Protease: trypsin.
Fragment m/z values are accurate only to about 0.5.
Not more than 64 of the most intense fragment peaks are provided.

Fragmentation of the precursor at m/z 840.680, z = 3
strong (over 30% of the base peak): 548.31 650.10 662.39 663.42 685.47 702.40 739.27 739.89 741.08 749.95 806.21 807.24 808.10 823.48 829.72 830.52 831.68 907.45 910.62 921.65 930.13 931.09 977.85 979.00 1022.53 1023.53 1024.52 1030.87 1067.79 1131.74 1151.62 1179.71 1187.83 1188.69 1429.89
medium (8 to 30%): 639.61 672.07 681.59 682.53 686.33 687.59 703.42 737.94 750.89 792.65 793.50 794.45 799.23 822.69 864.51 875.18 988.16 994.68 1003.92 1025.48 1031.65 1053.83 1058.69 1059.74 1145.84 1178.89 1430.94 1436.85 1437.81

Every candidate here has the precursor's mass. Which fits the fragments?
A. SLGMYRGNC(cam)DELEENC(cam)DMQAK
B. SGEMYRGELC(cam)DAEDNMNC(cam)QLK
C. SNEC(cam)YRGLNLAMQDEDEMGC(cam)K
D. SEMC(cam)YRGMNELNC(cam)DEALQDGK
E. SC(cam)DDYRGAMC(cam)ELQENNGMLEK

The answer is B, SGEMYRGELC(cam)DAEDNMNC(cam)QLK.

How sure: 99%
Ion assignments: [(548.31, "y4"), (650.10, "b11(2+)"), (662.39, "y5"), (663.42, "y5 13C"), (685.47, "b12(2+)"), (806.21, "y13(2+)"), (807.24, "b14(2+)"), (864.51, "b15(2+)"), (907.45, "y7"), (930.13, "b16(2+)"), (1022.53, "y8"), (1058.69, "y17(2+)"), (1151.62, "y9"), (1187.83, "b20(2+)"), (1188.69, "y19(2+)")]